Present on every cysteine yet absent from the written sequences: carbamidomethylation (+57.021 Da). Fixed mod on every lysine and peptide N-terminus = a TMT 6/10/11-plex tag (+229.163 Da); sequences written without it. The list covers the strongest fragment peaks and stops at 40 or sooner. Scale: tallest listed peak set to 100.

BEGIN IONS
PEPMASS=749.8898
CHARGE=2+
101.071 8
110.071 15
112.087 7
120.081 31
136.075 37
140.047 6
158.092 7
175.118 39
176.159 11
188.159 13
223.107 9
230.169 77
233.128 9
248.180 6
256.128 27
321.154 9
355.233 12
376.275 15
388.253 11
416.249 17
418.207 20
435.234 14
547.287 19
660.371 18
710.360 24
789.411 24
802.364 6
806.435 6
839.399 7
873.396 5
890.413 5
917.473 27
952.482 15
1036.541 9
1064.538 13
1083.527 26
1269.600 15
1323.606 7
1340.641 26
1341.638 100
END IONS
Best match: WMLEQFPYR
Confidence in the match: almost certain
Precursor mass error: +0.6 ppm | Share of listed intensity explained: 61% | Backbone bonds with an ion: 7 of 8 | From protein: Kazal-like domain-containing protein (NEMVEDRAFT_v1g215469, A7SPL6) | Location: 115-123 | Organism: Nematostella vectensis | Precursor neutral mass: 1497.765 Da | Residues the ladder does not order: P7-Y8
Assigned peaks: Q immonium 101.071, R-NH3 immonium 112.087, F immonium 120.081, Y immonium 136.075, y1-NH3 158.092, y1 175.118, tag ion 230.169, y2-NH3 321.154, a1 388.253, b1 416.249, y3-NH3 418.207, y3 435.234, b2 547.287, b3 660.371, y5 710.360, b4 789.411, y6 839.399, b5 917.473, y7 952.482, a6 1036.541, b6 1064.538, y8 1083.527

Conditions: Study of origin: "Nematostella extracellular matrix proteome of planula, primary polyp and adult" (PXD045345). The sample comes from Nematostella vectensis. The sample: material: decellularized mesoglea (extracellular matrix). Digestion enzyme: trypsin. Mass spectrometer used: Q Exactive.